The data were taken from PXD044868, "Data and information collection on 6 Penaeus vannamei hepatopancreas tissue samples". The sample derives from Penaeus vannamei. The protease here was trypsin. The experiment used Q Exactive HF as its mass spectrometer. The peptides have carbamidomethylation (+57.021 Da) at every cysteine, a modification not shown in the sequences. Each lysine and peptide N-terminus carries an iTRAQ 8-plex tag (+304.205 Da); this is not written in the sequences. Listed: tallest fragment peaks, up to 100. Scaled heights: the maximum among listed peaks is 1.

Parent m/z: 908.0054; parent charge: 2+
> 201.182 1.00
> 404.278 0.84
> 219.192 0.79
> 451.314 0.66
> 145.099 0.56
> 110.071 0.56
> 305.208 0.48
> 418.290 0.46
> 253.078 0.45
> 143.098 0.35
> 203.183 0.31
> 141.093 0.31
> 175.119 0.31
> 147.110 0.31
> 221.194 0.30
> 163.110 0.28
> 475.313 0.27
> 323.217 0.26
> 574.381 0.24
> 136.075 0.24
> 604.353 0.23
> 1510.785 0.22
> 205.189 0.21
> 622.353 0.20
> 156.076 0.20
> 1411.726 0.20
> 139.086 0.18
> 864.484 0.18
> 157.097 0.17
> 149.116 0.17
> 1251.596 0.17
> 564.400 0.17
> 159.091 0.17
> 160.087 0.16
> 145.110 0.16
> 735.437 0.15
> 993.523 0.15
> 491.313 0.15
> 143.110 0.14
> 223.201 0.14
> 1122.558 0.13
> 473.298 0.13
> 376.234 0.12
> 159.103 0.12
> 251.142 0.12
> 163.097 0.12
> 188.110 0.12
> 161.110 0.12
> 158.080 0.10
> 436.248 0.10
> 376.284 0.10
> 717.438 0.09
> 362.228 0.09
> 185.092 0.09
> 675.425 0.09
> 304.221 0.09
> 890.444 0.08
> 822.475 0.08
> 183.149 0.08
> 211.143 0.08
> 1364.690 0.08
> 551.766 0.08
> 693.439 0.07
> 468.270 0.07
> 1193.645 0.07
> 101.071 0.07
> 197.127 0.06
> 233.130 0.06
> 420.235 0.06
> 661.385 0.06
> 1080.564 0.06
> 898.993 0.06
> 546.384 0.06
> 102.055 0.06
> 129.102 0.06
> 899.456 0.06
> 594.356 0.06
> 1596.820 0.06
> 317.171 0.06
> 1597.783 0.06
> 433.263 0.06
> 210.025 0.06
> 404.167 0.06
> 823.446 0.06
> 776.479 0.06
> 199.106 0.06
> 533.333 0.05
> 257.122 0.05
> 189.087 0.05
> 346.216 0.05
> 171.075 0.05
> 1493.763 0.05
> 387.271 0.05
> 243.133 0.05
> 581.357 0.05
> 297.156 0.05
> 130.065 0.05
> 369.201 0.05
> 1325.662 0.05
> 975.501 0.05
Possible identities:
- VSMLEEEELK, 99%
Mods: only the fixed ones; Explained intensity: 25%; Cleavages seen: 9 of 9; Source protein: ADP-ribosylation factor-like protein 1 (C7M84_000924, A0A3R7PAR2); Residues whose order the peaks leave open: none
Ion assignments: 404.278 [b(1)] | 451.314 [y(1)] | 604.353 [b(3)-H2O] | 622.353 [b(3)] | 1411.726 [y(9)] | 864.484 [b(5)] | 1251.596 [b(8)] | 564.400 [y(2)] | 735.437 [b(4)] | 993.523 [b(6)] | 491.313 [b(2)] | 1122.558 [b(7)] | 473.298 [b(2)-H2O] | 376.284 [a(1)] | 717.438 [b(4)-H2O] | 675.425 [y(3)-H2O] | 822.475 [y(4)] | 1364.690 [b(9)] | 693.439 [y(3)] | 1193.645 [y(7)] | 1080.564 [y(6)] | 898.993 [parent-H2O++] | 102.055 [imm(E)] | 594.356 [a(3)] | 975.501 [b(6)-H2O]